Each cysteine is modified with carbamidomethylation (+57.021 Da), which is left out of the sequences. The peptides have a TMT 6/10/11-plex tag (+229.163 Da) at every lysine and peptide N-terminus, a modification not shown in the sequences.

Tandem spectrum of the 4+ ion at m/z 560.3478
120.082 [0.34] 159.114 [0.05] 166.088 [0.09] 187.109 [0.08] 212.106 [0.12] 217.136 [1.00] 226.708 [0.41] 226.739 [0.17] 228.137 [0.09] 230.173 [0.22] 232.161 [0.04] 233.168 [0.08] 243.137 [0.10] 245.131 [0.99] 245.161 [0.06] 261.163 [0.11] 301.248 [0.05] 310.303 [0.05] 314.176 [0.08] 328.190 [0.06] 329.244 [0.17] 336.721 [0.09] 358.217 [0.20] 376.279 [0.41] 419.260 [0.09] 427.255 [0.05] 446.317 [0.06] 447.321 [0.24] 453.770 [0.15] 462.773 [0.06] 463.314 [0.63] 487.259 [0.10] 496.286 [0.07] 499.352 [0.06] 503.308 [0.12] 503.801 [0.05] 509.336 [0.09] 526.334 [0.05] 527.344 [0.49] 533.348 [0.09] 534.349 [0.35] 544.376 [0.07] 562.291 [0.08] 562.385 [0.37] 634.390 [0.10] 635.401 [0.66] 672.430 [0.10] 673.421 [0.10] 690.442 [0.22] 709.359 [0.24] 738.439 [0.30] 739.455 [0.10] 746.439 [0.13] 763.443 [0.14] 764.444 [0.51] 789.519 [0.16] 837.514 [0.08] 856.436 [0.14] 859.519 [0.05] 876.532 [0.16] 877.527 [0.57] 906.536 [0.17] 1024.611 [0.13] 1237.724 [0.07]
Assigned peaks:
| m/z | ion |
|---|---|
| 376.279 | y1 |
| 463.314 | y2 |
| 232.161 | y2²⁺ |
| 562.385 | y3 |
| 690.442 | y4 |
| 789.519 | y5 |
| 329.244 | b1 |
| 527.344 | b3 |
| 738.439 | b5 |
| 837.514 | b6 |
| 1237.724 | b10 |
| 544.376 | y3-H2O |
| 672.430 | y4-H2O |
| 673.421 | y4-NH3 |
| 336.721 | y4-H2O²⁺ |
| 509.336 | b3-H2O |
| 906.536 | b7-H2O |
| 301.248 | a1 |
| 499.352 | a3 |
| 314.176 | int. VVD |
| 328.190 | int. VDL |
| 427.255 | int. VVDL |
| 230.173 | tag ion |
Assignment: VPTPNVSVVDLVVQVSK
Match confidence: very strong
Alternatives: none found
Modified residues: only the fixed ones
Monoisotopic mass: 2237.3401 Da
Cleavages seen: 10 of 16
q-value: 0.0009

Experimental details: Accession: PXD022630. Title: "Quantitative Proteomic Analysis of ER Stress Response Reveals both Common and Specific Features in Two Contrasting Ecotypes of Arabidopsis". Sample species: Arabidopsis thaliana. The sample: material: whole seedlings. Proteolysis: trypsin. Instrument: Q Exactive (fragmentation by HCD).